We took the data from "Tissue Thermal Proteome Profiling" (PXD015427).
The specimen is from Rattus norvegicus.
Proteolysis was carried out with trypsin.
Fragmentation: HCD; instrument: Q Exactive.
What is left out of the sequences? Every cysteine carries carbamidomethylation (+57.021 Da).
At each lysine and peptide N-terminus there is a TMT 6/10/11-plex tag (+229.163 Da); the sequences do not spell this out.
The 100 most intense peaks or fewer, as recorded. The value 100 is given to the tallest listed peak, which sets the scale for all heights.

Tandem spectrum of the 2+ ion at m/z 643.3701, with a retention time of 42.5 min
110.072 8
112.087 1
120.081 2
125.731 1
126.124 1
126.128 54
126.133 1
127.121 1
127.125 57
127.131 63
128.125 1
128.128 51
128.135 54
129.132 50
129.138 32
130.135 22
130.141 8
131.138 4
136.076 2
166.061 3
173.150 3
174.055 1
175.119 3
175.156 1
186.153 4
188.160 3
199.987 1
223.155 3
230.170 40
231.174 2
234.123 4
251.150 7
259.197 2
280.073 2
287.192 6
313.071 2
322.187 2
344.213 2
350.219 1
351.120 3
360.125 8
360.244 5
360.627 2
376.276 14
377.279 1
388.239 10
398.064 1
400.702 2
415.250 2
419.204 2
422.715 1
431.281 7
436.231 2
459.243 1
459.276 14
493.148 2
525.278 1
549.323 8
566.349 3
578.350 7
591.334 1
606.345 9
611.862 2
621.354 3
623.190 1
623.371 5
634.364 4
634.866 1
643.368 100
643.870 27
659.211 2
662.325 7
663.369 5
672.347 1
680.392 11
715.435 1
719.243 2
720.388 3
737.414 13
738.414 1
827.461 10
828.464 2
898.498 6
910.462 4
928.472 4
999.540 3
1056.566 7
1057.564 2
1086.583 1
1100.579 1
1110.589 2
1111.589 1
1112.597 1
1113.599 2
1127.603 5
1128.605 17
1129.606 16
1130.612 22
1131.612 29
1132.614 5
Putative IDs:
* GTAFGGW[Trp->Kynurenin]K [fairly confident]
Modified residues: oxidation to kynurenine on W7
Theoretical neutral mass: 1284.7232 Da
Error: +1.9 ppm
Intensity explained: 76%
Bonds covered: 7 of 7
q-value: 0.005
Order not fixed by the main ion series: none
Peaks accounted for:
  376.276 y1
  566.349 y2
  623.371 y3
  680.392 y4
  827.461 y5
  898.498 y6
  999.540 y7
  287.192 b1
  388.239 b2
  459.276 b3
  606.345 b4
  663.369 b5
  720.388 b6
  910.462 b7
  549.323 y2-NH3
  259.197 a1
  360.244 a2
  431.281 a3
  578.350 a4
  634.364 precursor-H2O^2
  643.368 precursor^2
  120.081 imm. F
  230.170 cleaved tag
  126.124 reporter ion
  126.128 reporter ion
  126.133 reporter ion
  127.121 reporter ion
  127.125 reporter ion
  127.131 reporter ion
  128.125 reporter ion
  128.128 reporter ion
  128.135 reporter ion
  129.132 reporter ion
  129.138 reporter ion
  130.135 reporter ion
  130.141 reporter ion
  131.138 reporter ion
  231.174 cleaved tag isotope
  377.279 y1 isotope
  634.866 precursor-H2O^2 isotope
  643.870 precursor^2 isotope
  828.464 y5 isotope